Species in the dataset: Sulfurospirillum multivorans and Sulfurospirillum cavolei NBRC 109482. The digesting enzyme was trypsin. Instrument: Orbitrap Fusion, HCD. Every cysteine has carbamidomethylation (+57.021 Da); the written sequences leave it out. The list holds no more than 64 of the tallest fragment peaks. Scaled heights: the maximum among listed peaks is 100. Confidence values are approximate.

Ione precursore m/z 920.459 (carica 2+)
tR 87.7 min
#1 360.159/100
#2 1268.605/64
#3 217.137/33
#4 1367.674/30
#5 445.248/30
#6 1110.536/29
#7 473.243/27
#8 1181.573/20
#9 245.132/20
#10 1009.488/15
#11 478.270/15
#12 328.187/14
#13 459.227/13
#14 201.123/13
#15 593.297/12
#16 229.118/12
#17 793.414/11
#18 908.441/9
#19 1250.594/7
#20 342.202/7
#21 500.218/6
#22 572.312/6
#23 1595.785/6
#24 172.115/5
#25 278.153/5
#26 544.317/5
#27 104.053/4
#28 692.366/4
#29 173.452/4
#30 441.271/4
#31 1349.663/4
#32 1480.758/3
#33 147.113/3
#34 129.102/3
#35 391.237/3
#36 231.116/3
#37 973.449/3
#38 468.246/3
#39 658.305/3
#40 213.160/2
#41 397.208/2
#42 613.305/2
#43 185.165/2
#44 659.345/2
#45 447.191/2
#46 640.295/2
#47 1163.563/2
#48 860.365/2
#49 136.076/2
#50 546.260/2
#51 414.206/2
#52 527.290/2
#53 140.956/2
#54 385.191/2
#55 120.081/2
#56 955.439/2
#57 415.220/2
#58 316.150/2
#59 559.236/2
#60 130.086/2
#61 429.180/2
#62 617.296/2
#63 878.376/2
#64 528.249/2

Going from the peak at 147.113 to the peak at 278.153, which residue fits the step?
Here the gap is 131.040, a match for methionine (M) with its residue mass of 131.040.

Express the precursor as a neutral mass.
Neutral mass: 1838.903 Da; formula: (m/z − 1.00728) × 2.

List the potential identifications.
MIDIVSATTDTVDSLMK
Conf.: very strong

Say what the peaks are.
104.053 is Imm-M | 129.102 is y1-H2O+ | 130.086 is y1-NH3+ | 147.113 is y1+ | 185.165 is int(IV-CO) | 201.123 is int(TV) | 213.160 is int(IV) | 217.137 is a2+ | 229.118 is int(ID) | 245.132 is b2+ | 278.153 is y2+ | 316.150 is int(DTV) | 328.187 is int(DIV) | 342.202 is int(IDI) | 360.159 is b3+ | 391.237 is y3+ | 415.220 is int(DIVS) | 441.271 is int(IDIV) | 445.248 is a4+ | 447.191 is int(DSLM) | 473.243 is b4+ | 478.270 is y4+ | 544.317 is a5+ | 572.312 is b5+ | 593.297 is y5+ | 659.345 is b6+ | 692.366 is y6+ | 793.414 is y7+ | 908.441 is y8+ | 1009.488 is y9+ | 1110.536 is y10+ | 1163.563 is y11-H2O+ | 1181.573 is y11+ | 1250.594 is y12-H2O+ | 1268.605 is y12+ | 1349.663 is y13-H2O+ | 1367.674 is y13+ | 1480.758 is y14+ | 1595.785 is y15+

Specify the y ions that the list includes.
y1, y2, y3, y4, y5, y6, y7, y8, y9, y10, y11, y12, y13, y14 and y15.

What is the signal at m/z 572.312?
The signal at m/z 572.312 corresponds to b5+, namely the first 5 residues (MIDIV), charge 1+.